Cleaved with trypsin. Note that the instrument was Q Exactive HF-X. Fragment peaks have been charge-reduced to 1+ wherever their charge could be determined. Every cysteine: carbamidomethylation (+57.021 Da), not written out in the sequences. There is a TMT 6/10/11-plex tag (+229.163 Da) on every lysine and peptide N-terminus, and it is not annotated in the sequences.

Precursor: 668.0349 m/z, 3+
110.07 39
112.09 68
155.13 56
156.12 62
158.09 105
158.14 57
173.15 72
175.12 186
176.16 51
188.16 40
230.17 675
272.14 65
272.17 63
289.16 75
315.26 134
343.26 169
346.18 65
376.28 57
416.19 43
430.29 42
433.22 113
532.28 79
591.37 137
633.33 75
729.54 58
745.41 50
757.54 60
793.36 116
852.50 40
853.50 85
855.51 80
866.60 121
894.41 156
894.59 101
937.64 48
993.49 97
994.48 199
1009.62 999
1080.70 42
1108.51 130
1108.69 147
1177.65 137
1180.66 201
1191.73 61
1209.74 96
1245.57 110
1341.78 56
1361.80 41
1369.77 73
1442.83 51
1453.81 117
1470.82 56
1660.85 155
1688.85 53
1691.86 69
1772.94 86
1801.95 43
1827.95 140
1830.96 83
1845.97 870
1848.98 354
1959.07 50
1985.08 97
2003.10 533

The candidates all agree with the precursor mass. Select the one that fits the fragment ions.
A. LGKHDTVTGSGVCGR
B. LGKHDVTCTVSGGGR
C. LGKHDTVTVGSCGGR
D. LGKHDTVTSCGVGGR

Answer: B

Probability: 99%
Peak assignments: 110.07 -> imm H, 112.09 -> imm R-NH3, 158.09 -> y1-NH3, 175.12 -> y1, 230.17 -> whole tag, 272.14 -> y3-NH3, 289.16 -> y3, 315.26 -> a1, 343.26 -> b1, 346.18 -> y4, 416.19 -> y5-NH3, 433.22 -> y5, 532.28 -> y6, 633.33 -> y7, 729.54 -> a3, 757.54 -> b3, 793.36 -> y8, 866.60 -> a4, 894.41 -> y9, 894.59 -> b4, 993.49 -> y10, 1009.62 -> b5, 1080.70 -> a6, 1108.51 -> y11, 1108.69 -> b6, 1191.73 -> b7-H2O, 1209.74 -> b7, 1245.57 -> y12, 1341.78 -> a8, 1369.77 -> b8, 1442.83 -> a9, 1470.82 -> b9